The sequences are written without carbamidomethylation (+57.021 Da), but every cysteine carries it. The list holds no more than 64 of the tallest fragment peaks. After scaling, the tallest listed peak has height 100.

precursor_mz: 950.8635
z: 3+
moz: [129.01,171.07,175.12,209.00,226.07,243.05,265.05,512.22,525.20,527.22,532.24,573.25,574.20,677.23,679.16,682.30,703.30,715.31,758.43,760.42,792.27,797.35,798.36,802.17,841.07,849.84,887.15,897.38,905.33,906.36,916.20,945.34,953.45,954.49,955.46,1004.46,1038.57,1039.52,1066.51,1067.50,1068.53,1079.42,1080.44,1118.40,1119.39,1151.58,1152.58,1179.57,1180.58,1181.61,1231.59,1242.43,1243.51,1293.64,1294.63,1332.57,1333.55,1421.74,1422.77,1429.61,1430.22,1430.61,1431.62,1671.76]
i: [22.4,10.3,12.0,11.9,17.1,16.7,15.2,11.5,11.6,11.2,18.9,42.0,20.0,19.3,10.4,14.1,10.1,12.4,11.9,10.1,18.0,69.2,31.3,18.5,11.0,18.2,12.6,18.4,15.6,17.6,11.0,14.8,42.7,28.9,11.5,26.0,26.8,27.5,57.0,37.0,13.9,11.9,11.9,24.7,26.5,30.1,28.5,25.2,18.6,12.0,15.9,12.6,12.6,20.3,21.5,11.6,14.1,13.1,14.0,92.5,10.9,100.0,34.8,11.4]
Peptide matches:
1. LRLEGIDVGLINKPTLNVIDEEMLR | very high
Chemical formula: C125H216N34O39S; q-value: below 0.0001; From protein: Transketolase-like (Tery_0721, Q118C1); Position in protein: 539-563; Stretches of unproven order: L1-E4, G5-I6, V8-G9, E21-L24
Interpreted peaks:
| m/z | ion |
|---|---|
| 175.12 | y1 |
| 677.23 | y5 |
| 792.27 | y6 |
| 905.33 | y7 |
| 1004.46 | y8 |
| 1118.40 | y9 |
| 1231.59 | y10 |
| 1332.57 | y11 |
| 1429.61 | y12 |
| 715.31 | y12++ |
| 1671.76 | y14 |
| 512.22 | b4 |
| 682.30 | b6 |
| 797.35 | b7 |
| 953.45 | b9 |
| 1066.51 | b10 |
| 1179.57 | b11 |
| 1293.64 | b12 |
| 1421.74 | b13 |
| 760.42 | b14++ |
| 1038.57 | a10 |
| 798.36 | b7 iso1 |
| 954.49 | b9 iso1 |
| 1067.50 | b10 iso1 |
| 1180.58 | b11 iso1 |
| 1422.77 | b13 iso1 |

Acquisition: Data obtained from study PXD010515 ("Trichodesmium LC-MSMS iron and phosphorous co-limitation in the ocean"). Sample species: Trichodesmium erythraeum IMS101. Recorded for this sample: strain: IMS101. Protease: trypsin. For these measurements the instrument was Orbitrap Fusion. Fragment tolerance: 0.5 m/z.